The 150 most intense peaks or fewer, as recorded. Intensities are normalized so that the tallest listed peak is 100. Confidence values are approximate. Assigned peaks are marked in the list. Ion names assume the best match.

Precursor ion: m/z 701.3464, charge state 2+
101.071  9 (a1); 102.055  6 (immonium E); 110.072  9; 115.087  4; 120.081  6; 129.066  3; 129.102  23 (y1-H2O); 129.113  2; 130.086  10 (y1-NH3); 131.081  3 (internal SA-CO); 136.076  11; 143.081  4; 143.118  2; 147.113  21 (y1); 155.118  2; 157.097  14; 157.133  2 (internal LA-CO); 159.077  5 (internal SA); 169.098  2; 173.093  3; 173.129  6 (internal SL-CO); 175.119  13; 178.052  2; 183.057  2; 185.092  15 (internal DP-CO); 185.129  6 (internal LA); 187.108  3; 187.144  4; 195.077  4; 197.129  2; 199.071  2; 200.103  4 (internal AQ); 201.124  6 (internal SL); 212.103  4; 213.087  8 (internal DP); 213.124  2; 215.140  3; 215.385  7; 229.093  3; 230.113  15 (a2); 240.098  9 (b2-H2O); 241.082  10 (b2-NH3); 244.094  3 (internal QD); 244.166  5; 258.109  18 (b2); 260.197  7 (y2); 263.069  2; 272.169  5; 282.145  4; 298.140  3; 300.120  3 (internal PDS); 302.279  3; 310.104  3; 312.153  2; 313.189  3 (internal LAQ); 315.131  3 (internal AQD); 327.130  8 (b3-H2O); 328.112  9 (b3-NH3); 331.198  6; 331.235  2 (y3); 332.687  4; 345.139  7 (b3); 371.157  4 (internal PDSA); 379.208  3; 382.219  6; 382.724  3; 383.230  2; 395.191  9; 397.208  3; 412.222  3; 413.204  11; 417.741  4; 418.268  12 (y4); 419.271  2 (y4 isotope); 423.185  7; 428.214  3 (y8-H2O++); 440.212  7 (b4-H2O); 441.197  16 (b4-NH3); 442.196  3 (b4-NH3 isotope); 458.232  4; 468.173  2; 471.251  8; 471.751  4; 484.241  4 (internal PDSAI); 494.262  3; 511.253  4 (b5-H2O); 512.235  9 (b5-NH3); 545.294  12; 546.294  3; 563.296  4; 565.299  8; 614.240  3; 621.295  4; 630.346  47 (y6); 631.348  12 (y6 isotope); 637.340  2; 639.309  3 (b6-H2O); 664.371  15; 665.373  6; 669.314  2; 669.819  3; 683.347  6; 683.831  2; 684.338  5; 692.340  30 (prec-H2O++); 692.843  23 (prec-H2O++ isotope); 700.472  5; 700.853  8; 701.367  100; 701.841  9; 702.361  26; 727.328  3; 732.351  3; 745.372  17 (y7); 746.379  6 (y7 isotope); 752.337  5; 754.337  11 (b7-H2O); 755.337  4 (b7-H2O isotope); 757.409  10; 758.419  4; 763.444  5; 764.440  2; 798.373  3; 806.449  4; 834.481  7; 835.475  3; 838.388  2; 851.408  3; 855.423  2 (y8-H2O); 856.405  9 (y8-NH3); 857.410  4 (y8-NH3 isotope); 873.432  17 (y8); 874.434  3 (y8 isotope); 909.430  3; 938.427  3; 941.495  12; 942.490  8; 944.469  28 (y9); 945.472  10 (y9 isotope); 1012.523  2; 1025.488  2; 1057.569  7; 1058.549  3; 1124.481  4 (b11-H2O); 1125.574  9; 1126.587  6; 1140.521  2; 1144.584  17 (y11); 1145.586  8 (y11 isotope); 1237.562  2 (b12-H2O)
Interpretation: QESLAQDPDSAIK, 0.99
Precursor error: -0.1 ppm
Share of listed intensity explained: 49%
Backbone bonds with an ion: 10 of 12
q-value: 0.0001
Protein match: K Homology domain-containing protein (Esi_0182_0027, D8LGY3)
Protein positions: 76-88
Species: Ectocarpus siliculosus
Order taken from the database: Q1-E2, P8-D9

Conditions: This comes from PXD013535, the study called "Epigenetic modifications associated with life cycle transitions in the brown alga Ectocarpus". Material from Ectocarpus siliculosus was analysed. Conditions of this sample: strain: Ec32; material: histones from isolated nuclei; extract: acid-extracted histones, SDS-PAGE gel band, protease digest. Proteolysis: trypsin. Fragmentation was carried out by HCD, with Q Exactive HF-X as the instrument.